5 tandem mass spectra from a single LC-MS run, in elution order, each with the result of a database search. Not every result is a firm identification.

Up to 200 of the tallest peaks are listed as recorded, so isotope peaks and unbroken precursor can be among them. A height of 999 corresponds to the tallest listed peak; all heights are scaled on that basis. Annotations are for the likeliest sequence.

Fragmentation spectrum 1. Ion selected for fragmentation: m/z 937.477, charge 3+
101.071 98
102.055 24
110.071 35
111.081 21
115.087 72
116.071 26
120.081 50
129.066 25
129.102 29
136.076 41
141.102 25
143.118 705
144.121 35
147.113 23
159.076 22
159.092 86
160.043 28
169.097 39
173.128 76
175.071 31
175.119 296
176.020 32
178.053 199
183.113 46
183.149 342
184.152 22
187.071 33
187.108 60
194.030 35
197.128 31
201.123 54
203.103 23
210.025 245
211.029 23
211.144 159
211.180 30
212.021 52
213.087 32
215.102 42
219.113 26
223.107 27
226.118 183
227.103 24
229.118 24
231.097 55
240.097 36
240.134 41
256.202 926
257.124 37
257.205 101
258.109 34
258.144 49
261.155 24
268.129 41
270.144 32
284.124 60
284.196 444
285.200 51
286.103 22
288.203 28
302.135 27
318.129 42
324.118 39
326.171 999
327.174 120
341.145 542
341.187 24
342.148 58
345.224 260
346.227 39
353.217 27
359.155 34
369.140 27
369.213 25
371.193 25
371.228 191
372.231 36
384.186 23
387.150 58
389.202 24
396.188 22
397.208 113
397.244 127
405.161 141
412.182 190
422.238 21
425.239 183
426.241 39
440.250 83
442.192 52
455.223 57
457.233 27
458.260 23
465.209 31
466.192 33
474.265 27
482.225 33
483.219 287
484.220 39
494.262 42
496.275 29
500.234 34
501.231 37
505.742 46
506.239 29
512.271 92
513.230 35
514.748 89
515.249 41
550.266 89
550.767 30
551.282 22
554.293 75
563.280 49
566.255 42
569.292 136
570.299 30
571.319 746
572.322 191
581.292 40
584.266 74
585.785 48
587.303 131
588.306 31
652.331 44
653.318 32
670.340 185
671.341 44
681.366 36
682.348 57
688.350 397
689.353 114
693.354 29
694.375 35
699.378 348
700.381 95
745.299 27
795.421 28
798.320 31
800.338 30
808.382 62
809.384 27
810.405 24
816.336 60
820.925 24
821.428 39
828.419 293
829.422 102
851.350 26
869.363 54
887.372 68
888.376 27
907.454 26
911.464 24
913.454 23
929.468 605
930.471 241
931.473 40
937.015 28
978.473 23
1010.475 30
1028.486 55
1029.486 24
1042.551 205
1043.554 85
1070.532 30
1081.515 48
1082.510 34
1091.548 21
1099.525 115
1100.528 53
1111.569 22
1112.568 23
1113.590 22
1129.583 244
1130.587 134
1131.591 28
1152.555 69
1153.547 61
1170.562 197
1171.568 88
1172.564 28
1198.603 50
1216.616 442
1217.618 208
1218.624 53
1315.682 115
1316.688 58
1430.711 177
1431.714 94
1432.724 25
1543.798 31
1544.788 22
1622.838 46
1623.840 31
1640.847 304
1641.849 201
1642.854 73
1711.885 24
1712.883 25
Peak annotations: y1 at 175.119, y2 at 288.203, y3 at 345.224, y4 at 474.265, y5 at 571.319, y6 at 699.378, y7 at 828.419, y8 at 929.468, y9 at 1042.551, y10 at 1129.583, y11 at 1216.616, y12 at 1315.682, y13 at 1430.711, y14 at 1543.798, y15 at 1640.847, y15++ at 820.925, y16 at 1711.885, b2 at 284.196, b3 at 371.228, b4 at 458.260, b5 at 587.303, b6 at 688.350, b8 at 913.454, b9 at 1028.486, b10 at 1099.525, b11 at 1170.562, y5-NH3 at 554.293, y6-H2O at 681.366, y6-NH3 at 682.348, y6-H2O++ at 341.187, y7-H2O at 810.405, y8-H2O at 911.464, y10-H2O at 1111.569, y11-H2O at 1198.603, y15-H2O at 1622.838, b3-H2O at 353.217, b4-H2O at 440.250, b5-H2O at 569.292, b6-H2O at 670.340, b9-H2O at 1010.475, b10-H2O at 1081.515, b11-H2O at 1152.555, a1 at 143.118, a2 at 256.202, internal AP-CO at 141.102, internal DA-CO at 159.076, internal AP at 169.097, internal LS-CO at 173.128, internal SS at 175.071, internal LS-H2O at 183.113, internal PI-CO at 183.149, internal DA at 187.071, internal VS at 187.108, internal LS at 201.123, internal ET-CO at 203.103, internal PI at 211.144, internal ET-H2O at 213.087, internal DV at 215.102, internal PQ at 226.118, internal PE at 227.103, internal ID at 229.118, internal ET at 231.097, internal EQ-H2O at 240.097, internal AAP at 240.134, internal EQ at 258.109, internal PEG at 284.124, internal DVS at 302.135, internal SET at 318.129, internal PID at 326.171, internal PQD at 341.145, internal TEQ at 359.155, internal SSLT at 389.202, internal APID at 397.208, internal SSET at 405.161, internal PQDA at 412.182, internal PIDV at 425.239, internal TPQD at 442.192, internal PQDAA at 483.219, internal PIDVS at 512.271, Q immonium at 101.071, E immonium at 102.055, a1 iso1 at 144.121, internal PI-CO iso1 at 184.152, a2 iso1 at 257.205, b2 iso1 at 285.200, internal PID iso1 at 327.174, internal PQD iso1 at 342.148, y3 iso1 at 346.227, b3 iso1 at 372.231, internal PIDV iso1 at 426.241, internal PQDAA iso1 at 484.220, b5-H2O iso1 at 570.299, y5 iso1 at 572.322, b5 iso1 at 588.306, b6-H2O iso1 at 671.341, b6 iso1 at 689.353, y6 iso1 at 700.381, y15++ iso1 at 821.428, y7 iso1 at 829.422, y8 iso1 at 930.471, y8 iso2 at 931.473, b9 iso1 at 1029.486, y9 iso1 at 1043.554, b10-H2O iso1 at 1082.510, b10 iso1 at 1100.528, y10-H2O iso1 at 1112.568, y10 iso1 at 1130.587, y10 iso2 at 1131.591, b11 iso1 at 1171.568, b11 iso2 at 1172.564, y11 iso1 at 1217.618, y11 iso2 at 1218.624, y12 iso1 at 1316.688, y13 iso1 at 1431.714, y13 iso2 at 1432.724, y15-H2O iso1 at 1623.840, y15 iso1 at 1641.849, y15 iso2 at 1642.854, y16 iso1 at 1712.883
ID: [Carbamidomethyl]-LLSSETPQDAAPIDVSSLTEQPEGIR (confidence 65%)

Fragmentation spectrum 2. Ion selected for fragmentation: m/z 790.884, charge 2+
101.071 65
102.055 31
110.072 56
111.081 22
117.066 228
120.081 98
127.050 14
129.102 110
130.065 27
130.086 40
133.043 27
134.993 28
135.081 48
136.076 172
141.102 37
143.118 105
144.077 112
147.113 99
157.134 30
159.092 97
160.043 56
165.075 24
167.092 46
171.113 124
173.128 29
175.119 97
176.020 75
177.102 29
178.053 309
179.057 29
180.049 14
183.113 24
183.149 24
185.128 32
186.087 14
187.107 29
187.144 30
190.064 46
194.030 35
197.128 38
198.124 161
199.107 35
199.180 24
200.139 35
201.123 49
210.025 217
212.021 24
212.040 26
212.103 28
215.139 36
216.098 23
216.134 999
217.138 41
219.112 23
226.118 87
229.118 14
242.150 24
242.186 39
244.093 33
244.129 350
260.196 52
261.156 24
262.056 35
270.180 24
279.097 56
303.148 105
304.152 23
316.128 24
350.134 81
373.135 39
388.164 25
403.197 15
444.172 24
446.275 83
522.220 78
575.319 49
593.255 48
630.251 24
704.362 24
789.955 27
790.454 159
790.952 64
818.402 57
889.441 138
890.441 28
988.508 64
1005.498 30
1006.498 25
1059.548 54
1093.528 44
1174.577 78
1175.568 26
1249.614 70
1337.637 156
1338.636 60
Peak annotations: y1 at 147.113, y2 at 260.196, y3 at 446.275, y4 at 575.319, y5 at 704.362, y6 at 818.402, y7 at 889.441, y8 at 988.508, y9 at 1059.548, y10 at 1174.577, y11 at 1337.637, b2 at 244.129, b4 at 522.220, b5 at 593.255, y1-H2O at 129.102, y1-NH3 at 130.086, y2-H2O at 242.186, b2-H2O at 226.118, a1 at 117.066, a2 at 216.134, internal AV-CO at 143.118, internal AV at 171.113, internal AN at 186.087, internal NE-CO at 216.098, internal AVA at 242.150, internal NE at 244.093, internal YD at 279.097, internal EW at 316.128, internal YDA at 350.134, internal NEE at 373.135, internal ANEE at 444.172, E immonium at 102.055, Y immonium at 136.076, W immonium at 159.092, a2 iso1 at 217.138, y7 iso1 at 890.441, y11 iso1 at 1338.636
ID: [Carbamidomethyl]-SVYDAVANEEWLK (confidence 70%)

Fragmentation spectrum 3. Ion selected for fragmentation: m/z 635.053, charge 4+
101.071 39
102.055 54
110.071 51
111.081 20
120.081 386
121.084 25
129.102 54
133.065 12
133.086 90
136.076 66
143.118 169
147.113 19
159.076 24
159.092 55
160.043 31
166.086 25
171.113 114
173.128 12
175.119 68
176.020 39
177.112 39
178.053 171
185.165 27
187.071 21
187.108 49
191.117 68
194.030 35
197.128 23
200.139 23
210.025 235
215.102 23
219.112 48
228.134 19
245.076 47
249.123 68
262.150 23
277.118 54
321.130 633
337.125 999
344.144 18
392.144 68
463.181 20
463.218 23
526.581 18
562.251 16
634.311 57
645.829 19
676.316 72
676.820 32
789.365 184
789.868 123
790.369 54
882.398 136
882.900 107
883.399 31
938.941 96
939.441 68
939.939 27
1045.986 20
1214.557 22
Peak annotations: y1 at 175.119, y10++ at 676.316, y12++ at 789.365, y12+++ at 526.581, y14++ at 882.398, y15++ at 938.941, y17++ at 1045.986, b2 at 171.113, b5 at 562.251, a2 at 143.118, internal EDV at 344.144, internal FED at 392.144, internal AFED at 463.181, E immonium at 102.055, H immonium at 110.071, F immonium at 120.081, W immonium at 159.092, F immonium iso1 at 121.084, y10++ iso1 at 676.820, y12++ iso1 at 789.868, y12++ iso2 at 790.369, y14++ iso1 at 882.900, y14++ iso2 at 883.399, y15++ iso1 at 939.441, y15++ iso2 at 939.939
ID: VAFEDVLGEPEHAH[Carbamidomethyl]SIDC[Carbamidomethyl]LWR (confidence 25%); or VAFEDVLGEPEH[Carbamidomethyl]AHSIDC[Carbamidomethyl]LWR (confidence 10%)

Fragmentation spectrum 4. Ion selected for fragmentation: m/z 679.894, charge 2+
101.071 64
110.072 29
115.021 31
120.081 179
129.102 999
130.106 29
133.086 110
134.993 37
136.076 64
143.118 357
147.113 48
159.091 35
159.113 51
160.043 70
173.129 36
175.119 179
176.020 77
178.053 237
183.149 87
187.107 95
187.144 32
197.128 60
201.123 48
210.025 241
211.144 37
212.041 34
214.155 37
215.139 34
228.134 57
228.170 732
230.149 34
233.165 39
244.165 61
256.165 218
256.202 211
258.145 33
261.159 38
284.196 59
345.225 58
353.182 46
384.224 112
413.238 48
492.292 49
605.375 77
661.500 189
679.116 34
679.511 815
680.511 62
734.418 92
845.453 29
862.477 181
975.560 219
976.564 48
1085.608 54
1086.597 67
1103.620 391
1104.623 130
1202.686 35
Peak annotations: y1 at 175.119, y3 at 345.225, y4 at 492.292, y5 at 605.375, y6 at 734.418, y7 at 862.477, y8 at 975.560, y9 at 1103.620, y10 at 1202.686, b2 at 256.165, b3 at 384.224, b9 at 1085.608, y7-NH3 at 845.453, y9-NH3 at 1086.597, a1 at 129.102, a2 at 228.170, internal VQ at 228.134, internal LF-CO at 233.165, internal LF at 261.159, Q immonium at 101.071, F immonium at 120.081, a1 iso1 at 130.106, y8 iso1 at 976.564, y9 iso1 at 1104.623
ID: [Carbamidomethyl]-VVQLQELFAVR (confidence 75%)

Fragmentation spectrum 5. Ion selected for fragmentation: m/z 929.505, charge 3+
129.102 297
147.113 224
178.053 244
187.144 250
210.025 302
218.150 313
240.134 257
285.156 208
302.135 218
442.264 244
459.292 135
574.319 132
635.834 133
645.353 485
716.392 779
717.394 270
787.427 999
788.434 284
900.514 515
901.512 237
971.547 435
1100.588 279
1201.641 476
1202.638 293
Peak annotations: y1 at 147.113, y2 at 218.150, y4 at 459.292, y5 at 574.319, y6 at 645.353, y7 at 716.392, y8 at 787.427, y9 at 900.514, y10 at 971.547, y11 at 1100.588, y12 at 1201.641, b13++ at 635.834, y1-H2O at 129.102, y4-NH3 at 442.264, internal VGAG at 285.156, internal TEA at 302.135, y7 iso1 at 717.394, y8 iso1 at 788.434, y9 iso1 at 901.512, y12 iso1 at 1202.638
ID: QSEADKLTIVGAGVTITEALAAADQLAK isolated at M+2 (confidence 90%)

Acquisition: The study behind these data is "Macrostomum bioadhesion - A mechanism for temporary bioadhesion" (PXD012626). Taxonomy: Macrostomum lignano. Experimental condition: strain: DV1; material: adhesive footprints. Proteins were proteolysed with trypsin. Tandem mass spectra were obtained on Q Exactive by means of HCD fragmentation.